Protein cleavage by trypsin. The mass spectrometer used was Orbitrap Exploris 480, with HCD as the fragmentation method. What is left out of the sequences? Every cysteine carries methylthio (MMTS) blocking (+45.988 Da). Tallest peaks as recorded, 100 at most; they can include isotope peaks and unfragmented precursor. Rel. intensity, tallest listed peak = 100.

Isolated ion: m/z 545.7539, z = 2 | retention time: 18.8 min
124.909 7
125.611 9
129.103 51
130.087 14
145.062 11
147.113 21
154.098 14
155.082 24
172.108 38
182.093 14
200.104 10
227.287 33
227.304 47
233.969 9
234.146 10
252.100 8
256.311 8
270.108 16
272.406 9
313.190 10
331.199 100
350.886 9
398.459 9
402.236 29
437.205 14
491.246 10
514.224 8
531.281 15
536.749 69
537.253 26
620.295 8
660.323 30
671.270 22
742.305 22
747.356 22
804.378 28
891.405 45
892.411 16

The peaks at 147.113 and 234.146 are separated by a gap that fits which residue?
The peaks are 87.033 apart, matching serine (S) with residue mass 87.032.

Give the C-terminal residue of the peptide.
Lysine, K.

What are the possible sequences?
QASGSEEAPSK
Confidence: 99%

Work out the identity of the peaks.
129.10 y1-H2O | 130.09 y1-NH3 | 145.06 internal-SG | 147.11 y1 | 172.11 a2 | 182.09 b2-H2O | 200.10 b2 | 234.15 y2 | 270.11 b3-NH3 | 313.19 y3-H2O | 331.20 y3 | 402.24 y4 | 437.21 y9-H2O(2+) | 531.28 y5 | 536.75 parent-H2O(2+) | 537.25 parent-H2O(2+)+i | 660.32 y6 | 671.27 b7-H2O | 742.31 b8-H2O | 747.36 y7 | 804.38 y8 | 891.41 y9 | 892.41 y9+i